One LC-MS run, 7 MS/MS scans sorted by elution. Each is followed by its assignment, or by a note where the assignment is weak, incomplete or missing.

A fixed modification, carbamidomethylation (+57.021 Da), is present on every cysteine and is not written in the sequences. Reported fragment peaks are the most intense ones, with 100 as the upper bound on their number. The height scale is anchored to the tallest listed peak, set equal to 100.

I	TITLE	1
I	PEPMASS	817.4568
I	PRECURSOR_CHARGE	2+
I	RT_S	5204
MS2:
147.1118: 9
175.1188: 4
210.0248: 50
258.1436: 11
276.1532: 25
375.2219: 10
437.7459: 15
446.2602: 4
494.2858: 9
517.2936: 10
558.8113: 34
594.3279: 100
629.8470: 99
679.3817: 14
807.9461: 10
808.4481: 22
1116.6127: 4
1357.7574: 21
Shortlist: {"RPLAEHVAIEAAVEK with an M+1 precursor": "firm, 99%"}
Intensity explained: 88%; Source protein: Acetolactate synthase (PP_1157, Q877U6); Precursor neutral mass: 1632.899 Da (M+1 peak); Stretches of unproven order: R1-A8
Fragment matches:
* 594.3279 = b11^2+
* 629.8470 = b12^2+
* 558.8113 = b10^2+
* 276.1532 = y2
* 808.4481 = prec-NH3^2+
* 1357.7574 = b13
* 437.7459 = b8^2+
* 679.3817 = b13^2+
* 258.1436 = y2-H2O
* 375.2219 = y3
* 807.9461 = prec-H2O^2+
* 517.2936 = y5
* 494.2858 = b9^2+
* 147.1118 = y1
* 1116.6127 = b10
* 446.2602 = y4

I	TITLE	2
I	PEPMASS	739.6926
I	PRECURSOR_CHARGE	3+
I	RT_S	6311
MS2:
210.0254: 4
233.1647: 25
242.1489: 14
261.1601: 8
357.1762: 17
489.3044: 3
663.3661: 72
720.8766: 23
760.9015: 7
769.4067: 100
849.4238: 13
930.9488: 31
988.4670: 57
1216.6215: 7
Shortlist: {"IQDYCPN(+0.98)GLQVEGRPQVSR": "good, 90%"}
Error: -3.8 ppm; Intensity explained: 86%; Source protein: GTP cyclohydrolase 1 type 2 homolog (ybgI, Q88NB0); Precursor neutral mass: 2216.056 Da; Stretches of unproven order: I1-Q2, G8-R19
Fragment matches:
* 769.4067 = y14^2+
* 663.3661 = y12^2+
* 988.4670 = y17^2+
* 930.9488 = y16^2+
* 720.8766 = y13^2+
* 357.1762 = b3
* 242.1489 = b2
* 849.4238 = y15^2+

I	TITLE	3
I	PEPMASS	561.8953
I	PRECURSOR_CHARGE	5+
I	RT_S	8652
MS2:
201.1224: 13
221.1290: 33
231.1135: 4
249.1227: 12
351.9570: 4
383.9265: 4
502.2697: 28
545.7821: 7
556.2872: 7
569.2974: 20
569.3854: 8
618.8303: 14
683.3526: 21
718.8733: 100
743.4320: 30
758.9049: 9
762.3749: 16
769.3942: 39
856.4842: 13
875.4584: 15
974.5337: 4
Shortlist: {"EVEVARLQNEISAEVNRQIGEHQR with an M+1 precursor": "tentative, 60%"}
Precursor neutral mass: 2804.440 Da (M+1 peak)
Fragment matches:
* 718.8733 = y12^2+
* 683.3526 = y11^2+
* 569.2974 = y9^2+
* 618.8303 = y10^2+
* 201.1224 = a2

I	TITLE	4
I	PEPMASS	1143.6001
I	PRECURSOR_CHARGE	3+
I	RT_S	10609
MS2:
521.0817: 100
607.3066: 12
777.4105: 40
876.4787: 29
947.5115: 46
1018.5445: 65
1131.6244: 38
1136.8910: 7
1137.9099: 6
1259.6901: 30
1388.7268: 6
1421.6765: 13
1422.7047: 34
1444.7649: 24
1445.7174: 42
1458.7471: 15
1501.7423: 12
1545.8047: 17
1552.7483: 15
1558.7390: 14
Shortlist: {"LVLTSANGQDIKLDN(+0.98)GSGVTGQGALAAVGLNSGTTK": "tentative, 40%", "LVLTSAN(+0.98)GQDIKLDNGSGVTGQGALAAVGLNSGTTK": "tentative, 40%"}
Localization is not certain.
Source protein: Flagellin (fliC, Q88ES5); Precursor neutral mass: 3427.778 Da
Fragment matches (first sequence):
* 1018.5445 = y11
* 947.5115 = y10
* 777.4105 = y8
* 1131.6244 = y12
* 1422.7047 = y30^2+
* 1259.6901 = y14
* 876.4787 = y9
* 1444.7649 = y16
* 1545.8047 = y17
* 1501.7423 = y32^2+
* 607.3066 = y6
* 1137.9099 = prec-NH3^3+

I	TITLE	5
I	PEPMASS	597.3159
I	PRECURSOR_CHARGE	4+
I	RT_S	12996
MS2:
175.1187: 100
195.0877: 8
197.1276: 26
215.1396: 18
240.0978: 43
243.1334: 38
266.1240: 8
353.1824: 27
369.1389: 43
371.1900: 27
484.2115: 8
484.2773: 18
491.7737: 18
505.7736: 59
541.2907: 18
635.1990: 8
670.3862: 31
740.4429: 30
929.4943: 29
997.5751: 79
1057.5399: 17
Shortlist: {"IEQNLEVLAVTESWDNGKAIR with an M+1 precursor": "tentative, 40%"}
Precursor neutral mass: 2385.234 Da (M+1 peak)
Fragment matches:
* 175.1187 = y1
* 243.1334 = b2
* 353.1824 = b3-H2O
* 371.1900 = b3
* 215.1396 = a2

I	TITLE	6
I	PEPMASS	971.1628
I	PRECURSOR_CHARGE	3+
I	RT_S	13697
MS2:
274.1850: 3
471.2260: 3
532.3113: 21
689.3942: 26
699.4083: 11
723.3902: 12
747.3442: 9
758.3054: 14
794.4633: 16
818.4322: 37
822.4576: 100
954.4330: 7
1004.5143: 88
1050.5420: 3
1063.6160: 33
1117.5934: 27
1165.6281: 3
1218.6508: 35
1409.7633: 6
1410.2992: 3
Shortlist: {"ARNPNGLVPMLEDGDLTLWESNTIVR with an M+1 precursor": "good, 90%"}
Intensity explained: 77%; Source protein: Glutathione S-transferase reducing arsenate to arsenite (gstB, Q88LN5); Precursor neutral mass: 2910.467 Da (M+1 peak); Stretches of unproven order: A1-L7, P9-M10, L11-L16, S21-I24, V25-R26
Fragment matches:
* 822.4576 = b8
* 1004.5143 = y8
* 818.4322 = y7
* 1218.6508 = y10
* 1117.5934 = y9
* 689.3942 = y6
* 794.4633 = a8
* 723.3902 = b7
* 471.2260 = internal PMLE
* 1050.5420 = b10
* 274.1850 = y2

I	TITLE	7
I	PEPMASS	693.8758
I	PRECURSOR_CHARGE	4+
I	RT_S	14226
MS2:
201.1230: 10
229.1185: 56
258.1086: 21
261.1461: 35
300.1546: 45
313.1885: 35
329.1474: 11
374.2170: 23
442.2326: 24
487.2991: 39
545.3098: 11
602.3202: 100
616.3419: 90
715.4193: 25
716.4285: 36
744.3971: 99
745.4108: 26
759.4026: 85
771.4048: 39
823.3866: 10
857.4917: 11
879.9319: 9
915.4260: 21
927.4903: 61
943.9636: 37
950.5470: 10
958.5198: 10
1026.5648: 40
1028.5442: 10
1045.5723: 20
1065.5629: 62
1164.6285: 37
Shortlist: {"IDAAALAAETEKLLSTQSTLQAEQLR with an M+1 precursor": "good, 90%"}
Intensity explained: 45%; Source protein: Cointegrate resolution protein T Tn4652 (tnpT-II, Q88HW4); Precursor neutral mass: 2771.474 Da (M+1 peak); Stretches of unproven order: I1-D2, L6-T10, E11-Q17, E23-R26
Fragment matches:
* 744.3971 = y6
* 616.3419 = y5
* 927.4903 = b10
* 229.1185 = b2
* 300.1546 = b3
* 313.1885 = internal LQA
* 442.2326 = b5
* 258.1086 = internal DAA
* 1045.5723 = y9
* 857.4917 = y7
* 329.1474 = internal QAE
* 545.3098 = y4
* 958.5198 = y8
* 1028.5442 = y9-NH3
* 201.1230 = a2

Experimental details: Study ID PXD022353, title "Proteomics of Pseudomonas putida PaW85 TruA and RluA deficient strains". Sample: Pseudomonas putida KT2440. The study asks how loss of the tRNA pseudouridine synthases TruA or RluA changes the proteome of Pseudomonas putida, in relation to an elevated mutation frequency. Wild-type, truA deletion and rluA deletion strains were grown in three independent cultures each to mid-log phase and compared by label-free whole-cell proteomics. Recorded for this sample: strain: PaW85 (KT2440 isogenic); material: whole cells; genotype: truA deletion; medium: M9 glucose + casamino acids; time: mid-log phase. Enzymatic digestion was performed using trypsin. Note that the instrument was LTQ Orbitrap XL.